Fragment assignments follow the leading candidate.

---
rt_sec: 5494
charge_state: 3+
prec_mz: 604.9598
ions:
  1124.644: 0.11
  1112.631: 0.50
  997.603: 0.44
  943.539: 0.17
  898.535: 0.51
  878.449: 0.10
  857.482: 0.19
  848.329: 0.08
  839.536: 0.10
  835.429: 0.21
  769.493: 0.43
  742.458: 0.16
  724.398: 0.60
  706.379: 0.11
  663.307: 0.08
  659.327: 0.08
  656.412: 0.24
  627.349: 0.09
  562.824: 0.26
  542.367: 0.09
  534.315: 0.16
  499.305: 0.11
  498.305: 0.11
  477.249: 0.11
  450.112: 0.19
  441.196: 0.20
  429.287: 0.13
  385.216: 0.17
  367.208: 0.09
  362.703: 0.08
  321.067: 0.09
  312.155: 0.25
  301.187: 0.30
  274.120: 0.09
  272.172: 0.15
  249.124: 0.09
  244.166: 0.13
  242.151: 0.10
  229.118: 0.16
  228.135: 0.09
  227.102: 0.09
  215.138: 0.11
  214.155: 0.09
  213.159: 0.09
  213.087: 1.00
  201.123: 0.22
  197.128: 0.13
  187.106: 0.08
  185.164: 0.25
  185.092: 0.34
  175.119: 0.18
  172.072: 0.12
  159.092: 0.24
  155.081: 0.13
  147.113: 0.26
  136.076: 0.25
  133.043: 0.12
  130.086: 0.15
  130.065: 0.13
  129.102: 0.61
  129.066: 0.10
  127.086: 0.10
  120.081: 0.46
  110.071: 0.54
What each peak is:
147.113 y1+ +K
385.216 y3+ +HT
498.305 y4+ +I
627.349 y5+ +E
724.398 y6+ +P
362.703 y6++
213.159 b2+ +VL
848.329 b6+
129.102 y1-H2O+
130.086 y1-NH3+
367.208 y3-H2O+
706.379 y6-H2O+
835.429 y7-NH3+
185.164 a2+
450.112 internal C(cam)C(cam)E
477.249 internal PEIH
110.071 imm. H
133.043 imm. C(cam)
159.092 imm. W
Possible peptides: {"VLC(cam)C(cam)EWLQPEIHTK": 0.90}
Modified residues: carbamidomethylation on C3 and carbamidomethylation on C4; Precursor error: -6.8 ppm; Bonds covered: 7 of 13; Taxon: Mus musculus; Precursor neutral mass: 1811.858 Da; Order not shown by the fragments: V1-L2, C3-W6, L7-Q8, H12-T13

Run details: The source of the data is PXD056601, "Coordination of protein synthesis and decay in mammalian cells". Sample: Mus musculus. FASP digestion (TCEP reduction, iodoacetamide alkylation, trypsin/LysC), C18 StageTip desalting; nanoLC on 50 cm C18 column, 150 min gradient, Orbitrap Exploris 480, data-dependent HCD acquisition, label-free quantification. Proteins were subjected to digestion with trypsin. The fragmentation method was HCD, and the measurements were made on Orbitrap Exploris 480.